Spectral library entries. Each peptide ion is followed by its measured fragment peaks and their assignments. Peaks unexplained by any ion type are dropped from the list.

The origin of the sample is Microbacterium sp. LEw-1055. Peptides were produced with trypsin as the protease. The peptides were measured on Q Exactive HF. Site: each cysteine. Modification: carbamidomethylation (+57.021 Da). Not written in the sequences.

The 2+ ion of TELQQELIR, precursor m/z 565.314
84.045[0.068] (E-H2O immonium)
86.097[1.000] (L/I immonium)
101.072[0.088] (Q immonium)
175.118[0.286] (y1)
203.103[0.406] (a2)
231.097[0.313] (b2)
288.200[0.075] (y2)
658.384[0.073] (y5)
899.521[0.102] (y7)
Estimated probability: 99%

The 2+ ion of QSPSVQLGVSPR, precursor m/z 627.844
101.072[0.234] (a1)
129.102[0.238] (GV-CO internal)
157.098[0.508] (GV internal)
158.093[0.180] (y1-NH3)
167.081[0.279] (SP-H2O internal)
175.120[0.549] (y1)
185.092[0.486] (SP internal)
188.103[0.579] (a2)
198.087[0.857] (b2-H2O)
216.097[0.141] (b2)
255.143[0.232] (y2-NH3)
296.129[0.153] (b3-NH3)
359.202[0.599] (y3)
412.219[0.196] (PSVQ internal)
515.296[0.945] (y5)
756.433[0.779] (y7)
855.509[0.181] (y8)
942.537[0.293] (y9)
1039.586[1.000] (y10)
Estimated probability: 99%

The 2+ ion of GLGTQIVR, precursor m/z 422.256
72.081[0.111] (V immonium)
74.061[0.047] (T immonium)
84.045[0.059] (Q-NH3 immonium)
86.097[0.853] (L/I immonium)
143.118[1.000] (a2)
158.093[0.034] (y1-NH3)
171.113[0.211] (b2)
175.119[0.297] (y1)
274.187[0.046] (y2)
329.188[0.039] (b4)
387.269[0.060] (y3)
515.331[0.040] (y4)
616.372[0.039] (y5)
655.391[0.039] (y6-H2O)
673.394[0.136] (y6)
Estimated probability: 99%

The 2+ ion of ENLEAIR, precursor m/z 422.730
84.045[0.218] (E-H2O immonium)
86.097[1.000] (L/I immonium)
102.055[0.140] (a1)
158.092[0.073] (y1-NH3)
175.119[0.373] (y1)
226.082[0.107] (b2-H2O)
244.093[0.027] (b2)
288.202[0.043] (y2)
359.239[0.253] (y3)
470.268[0.047] (y4-H2O)
488.283[0.091] (y4)
601.366[0.078] (y5)
Estimated probability: 98%